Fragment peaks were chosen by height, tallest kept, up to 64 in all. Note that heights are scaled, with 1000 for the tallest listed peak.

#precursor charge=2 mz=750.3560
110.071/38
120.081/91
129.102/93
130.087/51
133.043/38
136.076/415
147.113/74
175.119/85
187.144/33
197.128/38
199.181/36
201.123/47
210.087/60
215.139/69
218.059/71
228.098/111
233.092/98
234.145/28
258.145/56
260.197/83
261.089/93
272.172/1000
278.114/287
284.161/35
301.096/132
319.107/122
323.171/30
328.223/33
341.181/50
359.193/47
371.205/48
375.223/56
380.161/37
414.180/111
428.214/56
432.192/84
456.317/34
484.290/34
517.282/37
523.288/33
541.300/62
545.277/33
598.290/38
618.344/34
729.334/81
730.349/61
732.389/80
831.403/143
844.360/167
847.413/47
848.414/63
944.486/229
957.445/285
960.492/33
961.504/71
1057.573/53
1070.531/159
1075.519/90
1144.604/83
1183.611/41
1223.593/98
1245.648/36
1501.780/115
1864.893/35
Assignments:
ion	m/z
y1 +K	147.11
y2 +I	260.20
y3 +D	375.22
y6 +GSV	618.34
y7 +N	732.39
y8 +D	847.41
y9 +L	960.49
y10 +D	1075.52
b2 +YN	278.11
y1-H2O	129.10
y1-NH3	130.09
b2-NH3	261.09
imm(F)	120.08
imm(Y)	136.08
Putative peptide: YNFDLDNGSVDIK (prob. 99%)
Matched intensity: 25%
Source protein: acetate--CoA ligase (NEMVEDRAFT_v1g184779, A7S2B4)
Taxon: Nematostella vectensis
Observed mass: 1498.697 Da
Order not shown by the fragments: Y1-N2, G8-V10

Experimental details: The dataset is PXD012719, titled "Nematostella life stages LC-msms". The sample was prepared from Nematostella vectensis. Proteins were proteolysed with trypsin. Data acquired on Q Exactive. Processing: isotope clusters collapsed and converted to charge 1; other peaks left as measured.